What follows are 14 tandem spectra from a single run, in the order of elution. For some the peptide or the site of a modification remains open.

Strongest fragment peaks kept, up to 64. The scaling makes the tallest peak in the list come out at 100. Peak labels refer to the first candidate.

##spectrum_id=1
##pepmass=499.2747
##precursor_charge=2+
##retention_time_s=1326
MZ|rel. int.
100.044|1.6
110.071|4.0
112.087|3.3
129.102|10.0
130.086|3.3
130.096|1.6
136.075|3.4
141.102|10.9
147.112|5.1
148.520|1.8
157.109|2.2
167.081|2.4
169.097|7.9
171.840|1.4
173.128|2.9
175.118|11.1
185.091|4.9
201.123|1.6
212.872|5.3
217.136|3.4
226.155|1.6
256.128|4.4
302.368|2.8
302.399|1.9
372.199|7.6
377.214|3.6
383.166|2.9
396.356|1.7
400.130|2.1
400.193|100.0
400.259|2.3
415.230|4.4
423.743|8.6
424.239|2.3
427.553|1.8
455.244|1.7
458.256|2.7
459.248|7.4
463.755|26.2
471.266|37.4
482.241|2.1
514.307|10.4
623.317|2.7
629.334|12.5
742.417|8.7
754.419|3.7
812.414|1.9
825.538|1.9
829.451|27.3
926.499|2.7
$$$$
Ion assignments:
175.118 y1
514.307 y4
629.334 y5
742.417 y6
829.451 y7
415.230 y7(2+)
926.499 y8
463.755 y8(2+)
169.097 b2
256.128 b3
157.109 y1-18
812.414 y7-17
455.244 y8-17(2+)
141.102 a2
112.087 imm. R-17
Call: APSIDNPKR - very strong
Modified residues: none
Molecular formula: C42H72N14O14
Precursor mass error: -0.4 ppm
Order not shown by the fragments: N6-K8

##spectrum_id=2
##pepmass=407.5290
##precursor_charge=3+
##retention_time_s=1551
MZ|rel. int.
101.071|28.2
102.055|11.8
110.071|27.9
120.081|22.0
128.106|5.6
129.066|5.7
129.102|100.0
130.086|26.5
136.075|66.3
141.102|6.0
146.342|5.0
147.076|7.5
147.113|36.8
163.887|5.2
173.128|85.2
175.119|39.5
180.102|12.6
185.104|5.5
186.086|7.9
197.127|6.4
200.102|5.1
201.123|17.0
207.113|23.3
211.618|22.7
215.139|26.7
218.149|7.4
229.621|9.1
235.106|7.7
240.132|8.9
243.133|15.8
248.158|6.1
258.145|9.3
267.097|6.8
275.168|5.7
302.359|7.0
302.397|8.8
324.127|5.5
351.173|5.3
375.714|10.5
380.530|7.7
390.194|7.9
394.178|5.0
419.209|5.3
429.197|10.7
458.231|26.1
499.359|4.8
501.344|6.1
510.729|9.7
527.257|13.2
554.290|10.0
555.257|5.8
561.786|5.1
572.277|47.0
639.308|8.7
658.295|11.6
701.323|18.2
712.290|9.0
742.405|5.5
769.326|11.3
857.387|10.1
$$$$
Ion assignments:
147.113 y1
390.194 y3
527.257 y4
658.295 y5
857.387 y7
429.197 y7(2+)
510.729 y8(2+)
201.123 b2
129.102 y1-18
130.086 y1-17
258.145 y2-18
769.326 y6-17
173.128 a2
101.071 imm. Q
102.055 imm. E
110.071 imm. H
136.075 imm. Y
Call: TVYAQMHNEK - very strong
Modified residues: none
Molecular formula: C52H81N15O17S
Precursor mass error: -0.3 ppm
Order not shown by the fragments: T1-V2, A4-Q5, N8-E9

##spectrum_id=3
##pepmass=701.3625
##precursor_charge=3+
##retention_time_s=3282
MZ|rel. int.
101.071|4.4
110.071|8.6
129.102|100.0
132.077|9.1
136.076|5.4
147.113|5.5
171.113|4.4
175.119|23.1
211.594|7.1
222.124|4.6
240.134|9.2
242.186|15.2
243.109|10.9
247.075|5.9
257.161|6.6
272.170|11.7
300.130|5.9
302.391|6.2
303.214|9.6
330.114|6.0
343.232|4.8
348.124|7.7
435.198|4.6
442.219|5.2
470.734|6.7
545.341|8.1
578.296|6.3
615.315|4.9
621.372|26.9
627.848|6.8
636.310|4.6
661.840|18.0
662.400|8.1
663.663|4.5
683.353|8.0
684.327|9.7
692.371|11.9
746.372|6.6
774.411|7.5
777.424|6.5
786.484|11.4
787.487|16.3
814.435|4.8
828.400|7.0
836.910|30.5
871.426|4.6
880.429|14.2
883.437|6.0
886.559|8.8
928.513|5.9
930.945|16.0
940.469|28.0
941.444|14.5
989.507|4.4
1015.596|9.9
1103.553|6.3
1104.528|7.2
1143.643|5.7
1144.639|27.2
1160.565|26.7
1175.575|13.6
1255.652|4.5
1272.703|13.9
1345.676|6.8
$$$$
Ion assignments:
175.119 y1
303.214 y2
545.341 y4
774.411 y6
989.507 y8
1104.528 y9
1175.575 y10
1345.676 y12
836.910 y15(2+)
880.429 y16(2+)
930.945 y17(2+)
663.663 y18(3+)
242.186 b2
343.232 b3
814.435 b8
636.310 y11-17(2+)
828.400 y15-17(2+)
871.426 y16-18(2+)
Call: LKTSPTEGLADNTNDLEKR - very strong
Modified residues: none
Molecular formula: C87H148N26O34
Precursor mass error: +0.3 ppm
Order not shown by the fragments: P5-E7, N12-T13, N14-D15, L16-E17
Probably mixed in: NQGYYDYVKPR [z=2] - b2 243.109, y2 272.170, b3 300.130, y5 662.400, y6 777.424, y8 1103.553, y9 1160.565

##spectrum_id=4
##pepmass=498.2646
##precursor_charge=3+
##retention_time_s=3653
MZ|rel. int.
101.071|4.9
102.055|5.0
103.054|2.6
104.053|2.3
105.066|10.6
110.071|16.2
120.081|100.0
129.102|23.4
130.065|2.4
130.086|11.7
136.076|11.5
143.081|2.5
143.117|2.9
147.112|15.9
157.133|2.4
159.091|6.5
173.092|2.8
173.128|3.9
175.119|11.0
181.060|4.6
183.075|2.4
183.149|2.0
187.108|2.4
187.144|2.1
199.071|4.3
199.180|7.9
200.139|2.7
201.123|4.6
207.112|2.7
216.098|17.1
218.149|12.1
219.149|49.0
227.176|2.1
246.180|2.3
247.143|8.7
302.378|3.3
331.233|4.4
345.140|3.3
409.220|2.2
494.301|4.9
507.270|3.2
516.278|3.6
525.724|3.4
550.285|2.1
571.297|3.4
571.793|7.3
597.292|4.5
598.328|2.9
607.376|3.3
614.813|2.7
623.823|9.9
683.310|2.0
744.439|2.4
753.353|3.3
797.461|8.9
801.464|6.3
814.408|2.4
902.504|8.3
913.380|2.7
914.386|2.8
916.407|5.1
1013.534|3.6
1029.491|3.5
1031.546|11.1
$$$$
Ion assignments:
147.112 y1
218.149 y2
331.233 y3
494.301 y4
607.376 y5
744.439 y6
801.464 y7
902.504 y8
1031.546 y9
516.278 y9(2+)
623.823 y11(2+)
247.143 b2
129.102 y1-18
130.086 y1-17
200.139 y2-18
201.123 y2-17
1013.534 y9-18
507.270 y9-18(2+)
571.297 y10-18(2+)
571.793 y10-17(2+)
614.813 y11-18(2+)
219.149 a2
187.108 internal VS
216.098 internal SQ
345.140 internal SQE
409.220 internal TGHL
101.071 imm. Q
102.055 imm. E
110.071 imm. H
120.081 imm. F
136.076 imm. Y
Call: FVSQETGHLYIAK - very strong
Modified residues: none
Molecular formula: C69H105N17O20
Precursor mass error: -0.1 ppm
Order not shown by the fragments: F1-V2, S3-Q4

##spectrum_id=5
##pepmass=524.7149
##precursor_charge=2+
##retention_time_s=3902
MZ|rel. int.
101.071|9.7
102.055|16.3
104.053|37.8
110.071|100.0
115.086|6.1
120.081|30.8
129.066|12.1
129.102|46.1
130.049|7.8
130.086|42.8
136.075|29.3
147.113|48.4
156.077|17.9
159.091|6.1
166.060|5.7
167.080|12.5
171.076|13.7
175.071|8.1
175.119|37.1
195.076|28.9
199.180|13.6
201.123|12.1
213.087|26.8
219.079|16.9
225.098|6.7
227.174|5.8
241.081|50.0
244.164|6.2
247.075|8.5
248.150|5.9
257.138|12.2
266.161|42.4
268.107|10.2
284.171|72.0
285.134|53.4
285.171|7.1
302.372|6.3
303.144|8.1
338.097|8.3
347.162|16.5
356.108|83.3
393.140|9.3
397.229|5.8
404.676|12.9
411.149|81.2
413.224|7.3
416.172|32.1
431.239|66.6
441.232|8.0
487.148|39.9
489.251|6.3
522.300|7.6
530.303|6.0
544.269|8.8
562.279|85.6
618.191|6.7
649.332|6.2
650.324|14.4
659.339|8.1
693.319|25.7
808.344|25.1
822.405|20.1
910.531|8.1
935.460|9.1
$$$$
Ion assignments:
147.113 y1
284.171 y2
431.239 y3
562.279 y4
693.319 y5
347.162 y5(2+)
808.344 y6
404.676 y6(2+)
241.081 b2
356.108 b3
487.148 b4
618.191 b5
129.102 y1-18
130.086 y1-17
266.161 y2-18
413.224 y3-18
544.269 y4-18
338.097 b3-18
213.087 a2
219.079 internal DM-28
247.075 internal DM
257.138 internal FH-28
285.134 internal FH
416.172 internal MFH
101.071 imm. Q
102.055 imm. E
104.053 imm. M
110.071 imm. H
120.081 imm. F
285.171 y2 isotope
Call: [-17.0265]-QEDMMFHK - very strong
Modified residues: cyclisation to pyroglutamate on the N-terminus
Molecular formula: C45H65N11O14S2
Precursor mass error: -0.1 ppm
Order not shown by the fragments: Q1-E2

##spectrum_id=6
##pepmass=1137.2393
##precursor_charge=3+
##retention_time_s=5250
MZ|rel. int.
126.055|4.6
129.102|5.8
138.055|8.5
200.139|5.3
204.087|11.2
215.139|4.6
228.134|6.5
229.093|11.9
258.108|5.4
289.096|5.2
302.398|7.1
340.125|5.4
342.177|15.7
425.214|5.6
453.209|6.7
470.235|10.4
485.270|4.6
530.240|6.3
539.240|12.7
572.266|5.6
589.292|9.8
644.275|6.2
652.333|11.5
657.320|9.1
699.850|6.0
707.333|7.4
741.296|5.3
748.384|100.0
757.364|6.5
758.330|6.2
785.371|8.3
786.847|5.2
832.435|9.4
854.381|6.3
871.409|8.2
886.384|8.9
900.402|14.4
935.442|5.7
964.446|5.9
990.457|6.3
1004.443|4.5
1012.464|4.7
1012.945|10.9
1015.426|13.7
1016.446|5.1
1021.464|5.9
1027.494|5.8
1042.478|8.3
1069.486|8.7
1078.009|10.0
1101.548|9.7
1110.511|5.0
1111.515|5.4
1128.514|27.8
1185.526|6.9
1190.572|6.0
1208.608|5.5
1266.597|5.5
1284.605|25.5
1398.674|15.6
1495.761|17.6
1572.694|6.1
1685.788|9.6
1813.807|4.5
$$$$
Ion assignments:
699.850 y16(2+)
1495.761 y17
748.384 y17(2+)
832.435 y19(2+)
1101.548 y25(2+)
258.108 b2
1208.608 b12
539.240 internal PPAASD
Call: EQVVTPPAASDIPADSPAPAPPGPTGSAGPPGPPGPR - weak

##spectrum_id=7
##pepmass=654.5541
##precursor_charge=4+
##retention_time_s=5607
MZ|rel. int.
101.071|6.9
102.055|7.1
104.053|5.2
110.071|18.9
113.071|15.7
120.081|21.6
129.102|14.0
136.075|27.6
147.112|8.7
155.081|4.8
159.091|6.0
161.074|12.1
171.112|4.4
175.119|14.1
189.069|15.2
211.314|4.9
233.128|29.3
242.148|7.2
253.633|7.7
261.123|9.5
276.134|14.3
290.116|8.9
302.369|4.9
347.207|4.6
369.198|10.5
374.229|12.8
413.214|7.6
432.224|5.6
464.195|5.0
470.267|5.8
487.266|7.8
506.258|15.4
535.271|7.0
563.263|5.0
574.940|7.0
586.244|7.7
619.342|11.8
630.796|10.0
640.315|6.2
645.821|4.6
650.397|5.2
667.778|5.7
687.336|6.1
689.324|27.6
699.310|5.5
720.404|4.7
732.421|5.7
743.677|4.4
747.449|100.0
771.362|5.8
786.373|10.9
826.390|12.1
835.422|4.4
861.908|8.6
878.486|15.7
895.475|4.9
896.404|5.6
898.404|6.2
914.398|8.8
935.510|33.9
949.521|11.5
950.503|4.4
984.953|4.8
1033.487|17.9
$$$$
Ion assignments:
175.119 y1
369.198 y3
506.258 y4
253.633 y4(2+)
619.342 y5
732.421 y6
895.475 y7
984.953 y16(2+)
1033.487 y17(2+)
689.324 y17(3+)
743.677 y18(3+)
189.069 b2
290.116 b3
898.404 y14-17(2+)
914.398 b9-17
161.074 a2
101.071 imm. Q
102.055 imm. E
104.053 imm. M
110.071 imm. H
136.075 imm. Y
Call: GMTPYPGVQNHEMYDYLLHGHR - very strong
Modified residues: none
Molecular formula: C116H167N33O33S2
Precursor mass error: +1.0 ppm
Order not shown by the fragments: G1-M2, G7-D15, G20-H21
Probably mixed in: AGFVGMPPPALPR [z=2] - b3 276.134, b5 432.224, b6 563.263, y6 650.397, y7 747.449, y8 878.486, y9 935.510

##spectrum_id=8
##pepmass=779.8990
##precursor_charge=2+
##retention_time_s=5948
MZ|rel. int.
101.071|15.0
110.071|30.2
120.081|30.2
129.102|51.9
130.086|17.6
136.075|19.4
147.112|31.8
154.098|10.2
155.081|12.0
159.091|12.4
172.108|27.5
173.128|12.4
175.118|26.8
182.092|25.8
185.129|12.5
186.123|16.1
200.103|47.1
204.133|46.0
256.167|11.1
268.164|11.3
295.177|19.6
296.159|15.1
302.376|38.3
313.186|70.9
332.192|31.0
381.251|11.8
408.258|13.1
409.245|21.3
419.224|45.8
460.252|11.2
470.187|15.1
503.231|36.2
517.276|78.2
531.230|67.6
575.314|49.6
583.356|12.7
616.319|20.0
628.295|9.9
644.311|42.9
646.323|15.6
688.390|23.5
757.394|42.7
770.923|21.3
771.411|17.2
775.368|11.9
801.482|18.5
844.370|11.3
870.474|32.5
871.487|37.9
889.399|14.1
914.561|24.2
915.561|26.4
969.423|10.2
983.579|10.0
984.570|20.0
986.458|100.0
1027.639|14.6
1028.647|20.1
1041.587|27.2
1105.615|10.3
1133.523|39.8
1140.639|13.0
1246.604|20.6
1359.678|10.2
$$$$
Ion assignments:
147.112 y1
517.276 y4
646.323 y5
775.368 y6
889.399 y7
986.458 y8
1133.523 y9
1246.604 y10
1359.678 y11
200.103 b2
313.186 b3
129.102 y1-18
130.086 y1-17
628.295 y5-18
969.423 y8-17
182.092 b2-18
295.177 b3-18
296.159 b3-17
408.258 b4-18
409.245 b4-17
101.071 a1
172.108 a2
185.129 internal AI
470.187 internal PNEE
120.081 imm. F
159.091 imm. W
Call: QAILFPNEEPSWK - very strong
Modified residues: none
Molecular formula: C73H107N17O21
Precursor mass error: +0.5 ppm
Order not shown by the fragments: Q1-A2, P10-W12

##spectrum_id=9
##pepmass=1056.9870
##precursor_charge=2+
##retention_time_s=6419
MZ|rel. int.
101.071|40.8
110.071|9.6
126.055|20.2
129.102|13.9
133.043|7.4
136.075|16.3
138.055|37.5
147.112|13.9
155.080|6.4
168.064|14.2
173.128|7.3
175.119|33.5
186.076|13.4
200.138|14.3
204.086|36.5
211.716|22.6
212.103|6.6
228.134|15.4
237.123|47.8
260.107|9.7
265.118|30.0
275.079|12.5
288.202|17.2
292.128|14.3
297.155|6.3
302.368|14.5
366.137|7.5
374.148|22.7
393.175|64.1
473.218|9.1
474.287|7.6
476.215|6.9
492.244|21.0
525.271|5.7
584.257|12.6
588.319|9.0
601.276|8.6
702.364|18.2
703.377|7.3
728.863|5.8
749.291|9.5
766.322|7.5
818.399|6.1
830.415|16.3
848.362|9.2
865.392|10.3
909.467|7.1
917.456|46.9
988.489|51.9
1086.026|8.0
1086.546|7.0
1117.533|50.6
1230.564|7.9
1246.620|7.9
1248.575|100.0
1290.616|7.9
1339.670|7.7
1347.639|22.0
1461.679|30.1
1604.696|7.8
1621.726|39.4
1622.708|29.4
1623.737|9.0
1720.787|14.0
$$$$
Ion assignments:
175.119 y1
288.202 y2
474.287 y3
588.319 y4
702.364 y5
830.415 y6
917.456 y7
988.489 y8
1117.533 y9
1248.575 y10
1347.639 y11
1461.679 y12
1621.726 y13
1720.787 y14
265.118 b2
393.175 b3
492.244 b4
766.322 b6
865.392 b7
1230.564 y10-18
1604.696 y13-17
749.291 b6-17
848.362 b7-17
237.123 a2
200.138 internal QV-28
228.134 internal QV
260.107 internal VC[+57.0215]
275.079 internal C[+57.0215]N
292.128 internal YQ
374.148 internal VC[+57.0215]N
473.218 internal VC[+57.0215]NV
101.071 imm. Q
133.043 imm. C(cam)
136.075 imm. Y
703.377 y5 isotope
1622.708 y13 isotope
1623.737 y13 2nd isotope
Call: TYQVC[+57.0215]NVMEASQNNWLR - very strong
Modified residues: carbamidomethylation on C5
Molecular formula: C89H137N27O29S2
Precursor mass error: +3.7 ppm
Order not shown by the fragments: T1-Y2

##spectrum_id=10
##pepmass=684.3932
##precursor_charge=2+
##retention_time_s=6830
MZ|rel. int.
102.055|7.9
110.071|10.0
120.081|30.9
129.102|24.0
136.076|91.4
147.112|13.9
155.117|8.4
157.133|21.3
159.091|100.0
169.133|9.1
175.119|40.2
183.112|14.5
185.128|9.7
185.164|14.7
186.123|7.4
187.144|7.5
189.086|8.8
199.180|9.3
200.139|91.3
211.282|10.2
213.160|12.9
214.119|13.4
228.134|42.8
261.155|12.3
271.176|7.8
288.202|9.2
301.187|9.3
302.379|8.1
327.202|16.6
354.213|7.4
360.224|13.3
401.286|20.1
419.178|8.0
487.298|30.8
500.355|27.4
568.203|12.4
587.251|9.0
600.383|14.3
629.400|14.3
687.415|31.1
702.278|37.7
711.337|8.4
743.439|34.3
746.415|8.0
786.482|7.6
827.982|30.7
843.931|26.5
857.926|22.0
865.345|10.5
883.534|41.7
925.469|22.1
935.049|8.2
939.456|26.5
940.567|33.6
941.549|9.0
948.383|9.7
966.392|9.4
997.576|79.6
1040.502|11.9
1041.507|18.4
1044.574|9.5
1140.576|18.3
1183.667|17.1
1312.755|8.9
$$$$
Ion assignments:
175.119 y1
487.298 y5
600.383 y6
687.415 y7
786.482 y8
883.534 y9
997.576 y11
1183.667 y12
185.128 b2
157.133 a2
159.091 imm. W
Call: ALWGGPVSLGAIAR - very strong
Modified residues: none
Molecular formula: C63H102N18O16
Precursor mass error: -0.2 ppm
Order not shown by the fragments: A1-L2, G10-A13
Probably mixed in: NLVDSYMAIVNK [z=2] - y1 147.112, b2 228.134, y2 261.155, b3 327.202, y3 360.224, y8 925.469, y9 1040.502

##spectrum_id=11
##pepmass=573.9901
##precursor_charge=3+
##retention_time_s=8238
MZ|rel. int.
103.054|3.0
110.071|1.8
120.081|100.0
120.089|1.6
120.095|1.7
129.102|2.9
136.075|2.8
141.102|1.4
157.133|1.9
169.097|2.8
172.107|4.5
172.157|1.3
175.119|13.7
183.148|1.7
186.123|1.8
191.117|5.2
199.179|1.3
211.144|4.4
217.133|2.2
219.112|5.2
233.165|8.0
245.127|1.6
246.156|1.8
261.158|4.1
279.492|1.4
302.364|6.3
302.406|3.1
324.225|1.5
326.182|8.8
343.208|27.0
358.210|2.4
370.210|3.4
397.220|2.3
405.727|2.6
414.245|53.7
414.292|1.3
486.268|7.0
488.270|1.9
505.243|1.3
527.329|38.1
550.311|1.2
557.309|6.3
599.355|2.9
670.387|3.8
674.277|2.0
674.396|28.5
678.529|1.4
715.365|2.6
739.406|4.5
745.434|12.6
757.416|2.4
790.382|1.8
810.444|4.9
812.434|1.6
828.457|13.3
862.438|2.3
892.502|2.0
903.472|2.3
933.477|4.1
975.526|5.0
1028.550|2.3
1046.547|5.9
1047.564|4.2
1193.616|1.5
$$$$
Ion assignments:
175.119 y1
246.156 y2
343.208 y3
172.107 y3(2+)
414.245 y4
527.329 y5
674.396 y6
745.434 y7
892.502 y8
211.144 b2
324.225 b3
599.355 b5
670.387 b6
757.416 b7
828.457 b8
975.526 b9
326.182 y3-17
397.220 y4-17
739.406 b7-18
810.444 b8-18
1028.550 b10-18
183.148 a2
141.102 internal AP-28
169.097 internal AP
191.117 internal AF-28
219.112 internal AF
233.165 internal LF-28
261.158 internal LF
358.210 internal PLF
486.268 internal PLFQ
557.309 internal PLFQA
120.081 imm. F
Call: LPLFQASAFAFLAPAR - very strong
Modified residues: none
Molecular formula: C84H126N20O19
Precursor mass error: -1.4 ppm
Order not shown by the fragments: L1-P2, F4-Q5

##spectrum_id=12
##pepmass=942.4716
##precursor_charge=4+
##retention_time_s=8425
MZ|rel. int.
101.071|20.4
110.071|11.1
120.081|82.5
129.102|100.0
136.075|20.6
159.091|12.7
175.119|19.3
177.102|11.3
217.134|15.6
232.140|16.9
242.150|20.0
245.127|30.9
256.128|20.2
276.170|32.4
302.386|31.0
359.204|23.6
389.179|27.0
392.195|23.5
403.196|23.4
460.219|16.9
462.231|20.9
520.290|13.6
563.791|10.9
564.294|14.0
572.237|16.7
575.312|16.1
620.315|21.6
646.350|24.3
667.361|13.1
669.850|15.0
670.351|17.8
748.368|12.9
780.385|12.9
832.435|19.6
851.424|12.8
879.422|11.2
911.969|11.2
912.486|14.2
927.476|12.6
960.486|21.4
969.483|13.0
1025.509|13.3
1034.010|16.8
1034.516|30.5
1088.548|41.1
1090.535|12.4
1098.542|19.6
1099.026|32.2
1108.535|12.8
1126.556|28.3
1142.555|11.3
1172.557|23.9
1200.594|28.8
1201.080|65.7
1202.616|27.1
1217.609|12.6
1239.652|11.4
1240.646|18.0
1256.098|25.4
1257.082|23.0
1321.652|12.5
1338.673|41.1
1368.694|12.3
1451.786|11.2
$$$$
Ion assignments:
175.119 y1
232.140 y2
462.231 y4
575.312 y5
646.350 y6
832.435 y7
960.486 y8
1088.548 y9
1338.673 y11
669.850 y11(2+)
1451.786 y12
911.969 y15(2+)
969.483 y16(2+)
1034.010 y17(2+)
1098.542 y18(2+)
1200.594 y20(2+)
276.170 b2
520.290 b4
667.361 b5
927.476 b7
1126.556 b9
563.791 b9(2+)
1239.652 b10
1321.652 y11-17
1025.509 y17-17(2+)
1256.098 y21-17(2+)
217.134 internal PF-28
242.150 internal LQ
245.127 internal PF
389.179 internal PYQ
392.195 internal PFF
460.219 internal PYQA
101.071 imm. Q
110.071 imm. H
120.081 imm. F
136.075 imm. Y
159.091 imm. W
564.294 b9(2+) isotope
670.351 y11(2+) isotope
912.486 y15(2+) isotope
1034.516 y17(2+) isotope
1099.026 y18(2+) isotope
1201.080 y20(2+) isotope
Call: FKPFFPYQALQGFEEDEELIHIQQWALTEGR - very strong
Modified residues: none
Molecular formula: C177H252N42O50
Precursor mass error: +2.8 ppm
Taxon: Mus musculus
Order not shown by the fragments: F1-K2, P3-F4, P6-Y7, Q8-A9, G12-F13, E17-L19, H21-I22, T28-E29

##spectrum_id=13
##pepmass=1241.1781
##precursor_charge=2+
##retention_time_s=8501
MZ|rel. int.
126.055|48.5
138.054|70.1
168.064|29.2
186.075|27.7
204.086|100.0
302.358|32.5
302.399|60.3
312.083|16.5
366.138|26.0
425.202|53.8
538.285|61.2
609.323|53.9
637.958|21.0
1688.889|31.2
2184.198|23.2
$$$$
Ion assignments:
1688.889 y16
425.202 b4
538.285 b5
609.323 b6
Call: [-17.0265]-QEALLAAISEKDANIALLELSASK - weak

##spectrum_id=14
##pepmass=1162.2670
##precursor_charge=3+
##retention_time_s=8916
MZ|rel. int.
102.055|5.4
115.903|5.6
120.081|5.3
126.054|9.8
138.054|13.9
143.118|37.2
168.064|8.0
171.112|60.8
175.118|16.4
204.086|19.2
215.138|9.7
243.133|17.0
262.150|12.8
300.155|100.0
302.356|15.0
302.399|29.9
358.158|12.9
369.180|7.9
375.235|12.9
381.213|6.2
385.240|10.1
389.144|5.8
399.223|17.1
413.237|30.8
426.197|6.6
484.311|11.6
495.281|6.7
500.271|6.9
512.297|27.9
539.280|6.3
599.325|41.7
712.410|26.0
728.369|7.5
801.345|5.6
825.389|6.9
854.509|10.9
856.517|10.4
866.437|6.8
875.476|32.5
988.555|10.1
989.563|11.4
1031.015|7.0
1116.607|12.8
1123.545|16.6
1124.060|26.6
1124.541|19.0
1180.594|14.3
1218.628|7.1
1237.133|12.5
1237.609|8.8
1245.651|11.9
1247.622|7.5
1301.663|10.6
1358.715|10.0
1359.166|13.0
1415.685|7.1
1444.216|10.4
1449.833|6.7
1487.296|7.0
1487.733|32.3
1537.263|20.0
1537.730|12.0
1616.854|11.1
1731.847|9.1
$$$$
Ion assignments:
175.118 y1
262.150 y2
375.235 y3
712.410 y6
875.476 y7
988.555 y8
1116.607 y9
1245.651 y10
1358.715 y11
1123.545 y19(2+)
171.112 b2
300.155 b3
413.237 b4
512.297 b5
599.325 b6
866.437 b9-18
143.118 a2
385.240 a4
484.311 a5
215.138 internal TI
243.133 internal LE
358.158 internal LDE
102.055 imm. E
989.563 y8 isotope
1124.060 y19(2+) isotope
Call: GLEIVSGLDELLGEDTIDQELEQLYLSHLSR - very strong
Modified residues: none
Molecular formula: C152H246N38O55
Precursor mass error: +4.9 ppm
Order not shown by the fragments: G1-L2, G7-L12, G13-E20, L26-H28

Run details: The study covers Mus musculus and Rattus norvegicus. Sample conditions: material: brain membrane fraction; treatment: none (input membranes); method: Q Exactive HF-X, HCD top25. Cleaved with trypsin. MS2 fragmentation method: HCD.